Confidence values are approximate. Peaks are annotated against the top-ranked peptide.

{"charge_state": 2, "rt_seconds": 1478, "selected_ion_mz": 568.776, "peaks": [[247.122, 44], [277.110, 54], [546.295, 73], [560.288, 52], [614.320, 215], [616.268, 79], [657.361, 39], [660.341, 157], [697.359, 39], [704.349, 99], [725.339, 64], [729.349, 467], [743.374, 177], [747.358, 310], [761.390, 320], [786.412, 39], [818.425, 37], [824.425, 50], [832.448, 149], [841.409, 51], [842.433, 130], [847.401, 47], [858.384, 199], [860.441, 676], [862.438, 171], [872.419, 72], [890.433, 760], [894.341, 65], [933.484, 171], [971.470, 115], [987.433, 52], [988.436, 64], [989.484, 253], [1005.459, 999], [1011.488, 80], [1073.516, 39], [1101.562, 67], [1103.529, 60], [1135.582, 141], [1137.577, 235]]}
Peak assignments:
747.36 y6
860.44 y7 +I
989.48 y8 +E
546.30 b4
660.34 b5 +N
761.39 b6 +T
890.43 b7 +E
1005.46 b8 +D
729.35 y6-H2O
842.43 y7-H2O
971.47 y8-H2O
743.37 b6-H2O
872.42 b7-H2O
987.43 b8-H2O
988.44 b8-NH3
862.44 a7
Top candidate: FEIRNTEDL - 0.99
Modifications: none; Monoisotopic mass: 1135.5510 Da; Precursor neutral mass: 1135.537 Da; Order not fixed by the main ion series: none

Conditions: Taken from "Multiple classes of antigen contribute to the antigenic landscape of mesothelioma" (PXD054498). The sample derives from Homo sapiens. Conditions of this sample: material: pleural effusion cells; clinical group: epithelioid malignant pleural mesothelioma; extract: HLA class I peptides (W6/32 immunoprecipitation). The analysis was done without digesting the sample with a protease. MS/MS acquired on Bruker Daltonics timsTOF series.